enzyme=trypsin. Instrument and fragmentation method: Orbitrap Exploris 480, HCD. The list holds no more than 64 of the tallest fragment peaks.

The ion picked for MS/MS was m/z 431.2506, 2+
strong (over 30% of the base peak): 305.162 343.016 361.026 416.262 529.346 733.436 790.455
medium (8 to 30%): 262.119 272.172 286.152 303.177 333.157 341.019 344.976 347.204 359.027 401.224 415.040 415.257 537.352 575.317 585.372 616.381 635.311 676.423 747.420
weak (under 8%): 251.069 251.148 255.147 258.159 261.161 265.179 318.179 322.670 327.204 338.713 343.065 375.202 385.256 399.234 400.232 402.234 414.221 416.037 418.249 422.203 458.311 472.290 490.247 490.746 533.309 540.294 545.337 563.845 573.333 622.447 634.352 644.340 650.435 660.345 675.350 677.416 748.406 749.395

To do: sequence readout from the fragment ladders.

Converting the precursor at m/z 431.2506 (2+) to neutral mass gives 860.487 Da.

y series read C-terminus first; origin at water plus a proton (19.018):
y2 303.177: +284.159 = a mass that would fit Q + R
y3 416.262: +113.085 = L/I
y4 529.346: +113.084 = L/I
y5 676.423: +147.077 = F
y6 733.436: +57.013 = G
y7 790.455: +57.019 = G
MH+ - last y ion: 71.04 = A

Partial sequence: AGGFLL<gap 284.159>. L = Leu or Ile.

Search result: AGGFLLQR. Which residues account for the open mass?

284.159 Da is QR, whose residues add up to 284.160.
Whole peptide: calculated 860.487 Da, measured 860.487.

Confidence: 99%
Fragment annotation: 261.161 = internal-FL, 262.119 = internal-GGF, 265.179 = y4^2+, 286.152 = y2-NH3, 303.177 = y2, 305.162 = a4, 318.179 = internal-GFL, 333.157 = b4, 338.713 = y5^2+, 375.202 = internal-GGFL, 399.234 = y3-NH3, 416.262 = y3, 529.346 = y4, 676.423 = y5, 733.436 = y6, 790.455 = y7